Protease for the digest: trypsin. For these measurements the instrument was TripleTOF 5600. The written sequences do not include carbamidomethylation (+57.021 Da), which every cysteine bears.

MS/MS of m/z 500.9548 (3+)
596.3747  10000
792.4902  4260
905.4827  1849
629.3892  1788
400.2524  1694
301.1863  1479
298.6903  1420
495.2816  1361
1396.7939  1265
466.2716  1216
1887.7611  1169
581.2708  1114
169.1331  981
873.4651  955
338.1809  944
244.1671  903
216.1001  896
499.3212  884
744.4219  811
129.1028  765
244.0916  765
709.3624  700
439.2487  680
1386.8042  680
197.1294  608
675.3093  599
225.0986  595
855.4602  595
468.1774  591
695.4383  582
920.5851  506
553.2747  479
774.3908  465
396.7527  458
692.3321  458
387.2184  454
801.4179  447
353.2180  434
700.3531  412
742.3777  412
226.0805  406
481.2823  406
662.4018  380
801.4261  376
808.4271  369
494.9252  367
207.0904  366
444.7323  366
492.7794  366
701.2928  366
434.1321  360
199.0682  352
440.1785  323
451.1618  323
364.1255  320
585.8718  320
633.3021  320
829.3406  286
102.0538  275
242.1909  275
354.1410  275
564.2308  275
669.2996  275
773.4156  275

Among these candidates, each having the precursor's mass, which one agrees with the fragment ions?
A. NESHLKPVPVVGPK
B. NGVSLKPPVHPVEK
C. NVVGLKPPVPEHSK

Candidate A.

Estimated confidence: firm
Peak assignments: E immonium (102.05) | y1-H2O (129.10) | internal-PV-CO (169.13) | internal-PV (197.13) | a2 (216.10) | internal-SH (225.10) | b2-H2O (226.08) | b2 (244.09) | y2 (244.17) | y6++ (298.69) | y3 (301.19) | internal-SHL (338.18) | internal-PVVG (353.22) | internal-ESH (354.14) | y8++ (396.75) | y4 (400.25) | b8-NH3++ (444.73) | b4-NH3 (451.16) | b4 (468.18) | precursor-NH3+++ (495.28) | y5 (499.32) | a5 (553.27) | b5-NH3 (564.23) | b5 (581.27) | y11++ (585.87) | y6 (596.37) | y12++ (629.39) | b6-NH3 (692.33) | y7 (695.44) | b6 (709.36) | y8 (792.49) | b8 (905.48) | y9 (920.59) | y13 (1386.80)